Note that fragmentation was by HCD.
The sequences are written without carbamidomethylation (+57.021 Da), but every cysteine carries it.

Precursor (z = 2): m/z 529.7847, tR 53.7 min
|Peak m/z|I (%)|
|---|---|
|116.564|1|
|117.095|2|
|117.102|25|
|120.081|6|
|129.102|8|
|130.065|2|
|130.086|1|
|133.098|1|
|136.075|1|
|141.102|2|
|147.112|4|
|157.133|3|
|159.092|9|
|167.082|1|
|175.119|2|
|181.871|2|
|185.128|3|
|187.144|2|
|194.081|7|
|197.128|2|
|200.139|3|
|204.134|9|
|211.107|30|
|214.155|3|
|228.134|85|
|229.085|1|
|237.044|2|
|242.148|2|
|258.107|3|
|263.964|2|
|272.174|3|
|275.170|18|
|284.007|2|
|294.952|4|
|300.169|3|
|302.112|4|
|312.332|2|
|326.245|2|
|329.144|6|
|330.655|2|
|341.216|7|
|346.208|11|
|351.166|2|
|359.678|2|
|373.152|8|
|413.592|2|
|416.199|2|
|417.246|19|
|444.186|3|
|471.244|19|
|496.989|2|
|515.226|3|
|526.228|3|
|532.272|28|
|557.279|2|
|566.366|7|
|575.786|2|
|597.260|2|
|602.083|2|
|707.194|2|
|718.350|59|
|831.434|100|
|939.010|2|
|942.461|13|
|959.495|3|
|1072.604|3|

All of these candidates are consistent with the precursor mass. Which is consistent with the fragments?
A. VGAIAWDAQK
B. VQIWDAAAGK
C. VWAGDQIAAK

Option B.

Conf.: confident
Interpreted peaks: y1-H2O at 129.102, y1-NH3 at 130.086, y1 at 147.112, immonium W at 159.092, a2 at 200.139, y2 at 204.134, b2-NH3 at 211.107, QI-CO internal at 214.155, b2 at 228.134, QI internal at 242.148, DAA internal at 258.107, IW-CO internal at 272.174, y3 at 275.170, IW internal at 300.169, WD internal at 302.112, DAAA internal at 329.144, b3 at 341.216, y4 at 346.208, y7-NH3++ at 351.166, y7++ at 359.678, WDA internal at 373.152, y5 at 417.246, WDAA internal at 444.186, y9-H2O++ at 471.244, y6 at 532.272, y7 at 718.350, y8 at 831.434, y9-NH3 at 942.461, y9 at 959.495